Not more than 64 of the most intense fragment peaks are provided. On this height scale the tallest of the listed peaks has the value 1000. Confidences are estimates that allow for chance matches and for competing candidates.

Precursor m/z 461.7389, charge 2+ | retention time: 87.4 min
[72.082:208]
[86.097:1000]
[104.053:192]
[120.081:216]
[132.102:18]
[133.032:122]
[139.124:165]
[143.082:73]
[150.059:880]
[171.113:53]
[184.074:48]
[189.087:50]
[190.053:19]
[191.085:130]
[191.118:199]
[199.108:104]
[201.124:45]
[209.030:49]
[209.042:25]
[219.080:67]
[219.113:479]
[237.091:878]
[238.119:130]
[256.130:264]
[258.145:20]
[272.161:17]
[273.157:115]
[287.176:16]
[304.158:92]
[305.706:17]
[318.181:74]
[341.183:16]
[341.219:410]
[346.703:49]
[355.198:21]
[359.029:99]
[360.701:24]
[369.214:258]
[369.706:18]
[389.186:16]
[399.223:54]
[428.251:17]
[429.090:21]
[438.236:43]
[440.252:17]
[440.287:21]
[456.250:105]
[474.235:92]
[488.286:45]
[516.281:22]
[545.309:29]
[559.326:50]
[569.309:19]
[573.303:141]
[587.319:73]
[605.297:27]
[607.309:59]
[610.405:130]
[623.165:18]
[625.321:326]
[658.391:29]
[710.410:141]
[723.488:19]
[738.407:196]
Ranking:
1. FAVPTGISM | very high
Intensity explained: 64%
Backbone bonds with an ion: 6 of 8
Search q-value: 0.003
Protein: Mucin-16 (MUC16, Q8WXI7)
Stretches of unproven order: F1-A2, P4-T5
Ions assigned:
imm. L/I	86.10
y1	150.06
y2	237.09
b2	219.11
internal-PTG	256.13
internal-AVPT	369.21
imm. F	120.08
imm. V	72.08
a2	191.12
imm. M	104.05
b6	573.30
internal-PTG-H2O	238.12
internal-PT	199.11
b3	318.18
y2-H2O	219.08
internal-AV	171.11
a5	488.29
internal-IS	201.12
a6	545.31
y6	605.30
b5	516.28
internal-VPTG	355.20
internal-GIS	258.15
internal-TGI	272.16
y4-H2O	389.19

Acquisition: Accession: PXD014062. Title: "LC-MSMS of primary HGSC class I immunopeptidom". Biological source: Homo sapiens. Sample conditions: material: ovarian tumor tissue; clinical group: high-grade serous ovarian carcinoma; extract: MHC class I immunoprecipitated peptides (W6/32). The workflow contained no protease digestion step. The experiment used Q Exactive HF as its mass spectrometer.